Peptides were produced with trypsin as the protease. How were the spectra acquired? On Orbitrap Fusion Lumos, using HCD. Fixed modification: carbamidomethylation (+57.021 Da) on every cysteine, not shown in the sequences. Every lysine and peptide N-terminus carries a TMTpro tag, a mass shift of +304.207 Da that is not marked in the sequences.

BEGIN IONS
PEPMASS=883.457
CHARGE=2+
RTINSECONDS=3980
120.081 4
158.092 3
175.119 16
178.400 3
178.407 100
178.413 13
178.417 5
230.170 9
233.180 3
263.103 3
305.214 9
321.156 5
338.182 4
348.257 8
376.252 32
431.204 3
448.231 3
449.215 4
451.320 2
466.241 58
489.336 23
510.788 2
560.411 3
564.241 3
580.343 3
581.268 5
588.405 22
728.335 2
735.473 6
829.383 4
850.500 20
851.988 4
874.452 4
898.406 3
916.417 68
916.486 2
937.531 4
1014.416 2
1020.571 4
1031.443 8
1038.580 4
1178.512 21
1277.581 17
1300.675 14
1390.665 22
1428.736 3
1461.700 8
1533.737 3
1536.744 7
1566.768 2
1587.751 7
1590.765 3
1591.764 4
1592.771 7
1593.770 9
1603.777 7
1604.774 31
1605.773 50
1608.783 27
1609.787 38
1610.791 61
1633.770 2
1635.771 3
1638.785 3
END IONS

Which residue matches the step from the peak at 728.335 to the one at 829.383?
Taking the difference yields 101.048, in agreement with threonine (T), residue mass 101.048.

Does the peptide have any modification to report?
None to report.

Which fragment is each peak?
175.119: y1, 338.182: y2, 466.241: y3, 581.268: y4, 728.335: y5, 829.383: y6, 916.417: y7, 1031.443: y8, 1178.512: y9, 1277.581: y10, 1390.665: y11, 376.252: b1, 489.336: b2, 588.405: b3, 735.473: b4, 850.500: b5, 937.531: b6, 1038.580: b7, 1300.675: b9, 1428.736: b10, 158.092: y1-NH3, 321.156: y2-NH3, 448.231: y3-H2O, 449.215: y3-NH3, 564.241: y4-NH3, 898.406: y7-H2O, 1014.416: y8-NH3, 1020.571: b7-H2O, 348.257: a1, 560.411: a3, 874.452: precursor-H2O++, 263.103: int. FD, 120.081: Imm-F, 305.214: cleaved tag

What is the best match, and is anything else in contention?
ALVFDSTFDQYR (0.99)

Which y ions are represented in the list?
y1, y2, y3, y4, y5, y6, y7, y8, y9, y10 and y11.